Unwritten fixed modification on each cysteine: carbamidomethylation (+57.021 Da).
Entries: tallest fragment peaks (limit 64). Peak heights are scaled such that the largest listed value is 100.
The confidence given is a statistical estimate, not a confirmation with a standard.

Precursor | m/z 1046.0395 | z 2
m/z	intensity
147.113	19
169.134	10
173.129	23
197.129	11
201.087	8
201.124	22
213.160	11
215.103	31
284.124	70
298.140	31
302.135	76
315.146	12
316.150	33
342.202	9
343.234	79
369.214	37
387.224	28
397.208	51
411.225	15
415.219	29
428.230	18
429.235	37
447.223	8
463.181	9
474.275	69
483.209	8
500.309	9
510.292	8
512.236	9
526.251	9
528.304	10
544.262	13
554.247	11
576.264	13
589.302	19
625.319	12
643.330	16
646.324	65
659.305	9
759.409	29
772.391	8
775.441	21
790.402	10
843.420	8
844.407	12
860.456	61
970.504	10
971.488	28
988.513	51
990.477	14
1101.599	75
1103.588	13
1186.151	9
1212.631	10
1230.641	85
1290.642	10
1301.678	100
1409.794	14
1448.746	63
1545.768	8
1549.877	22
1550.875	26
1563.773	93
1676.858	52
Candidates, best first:
1) VDSILDFAELQTLGDMPVK 99%
Formula: C93H151N21O31S
Explained intensity: 84%
Cleavages seen: 16 of 18
Protein: ATP-binding protein (rfbB, P74730)
Protein's organism: Synechocystis sp.
Annotation: 1301.68 y12 | 1563.77 y14 | 1230.64 y11 | 343.23 y3 | 302.14 b3 | 1101.60 y10 | 284.12 b3-H2O | 474.28 y4 | 646.32 y6 | 1448.75 y13 | 860.46 y8 | 1676.86 y15 | 397.21 b4-H2O | 988.51 y9 | 429.24 internal DSIL | 316.15 internal DSI | 215.10 b2 | 298.14 internal DSI-H2O | 415.22 b4 | 759.41 y7 | 387.22 a4 | 971.49 y9-NH3 | 173.13 internal SI-CO | 201.12 internal SI | 147.11 y1 | 589.30 y5 | 643.33 b6 | 990.48 b9 | 625.32 b6-H2O | 197.13 internal PV | 970.50 y9-H2O | 169.13 internal PV-CO | 528.30 b5 | 1212.63 y11-H2O | 790.40 b7 | 500.31 a5 | 342.20 internal ILD | 463.18 internal DFAE | 510.29 b5-H2O | 201.09 internal AE | 1545.77 y14-H2O | 447.22 internal LDFA | 843.42 b8-H2O | 772.39 b7-H2O

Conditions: organism=Synechocystis sp. PCC 6803 substr. GT-I. Sample conditions: strain: PCC 6803 substrain GT-I; material: cells; medium: BG-11; setting: turbidostat photobioreactor, artificial day-night light regime, 7% CO2. Enzyme: trypsin. The instrument was Q Exactive HF, and the fragmentation method was HCD.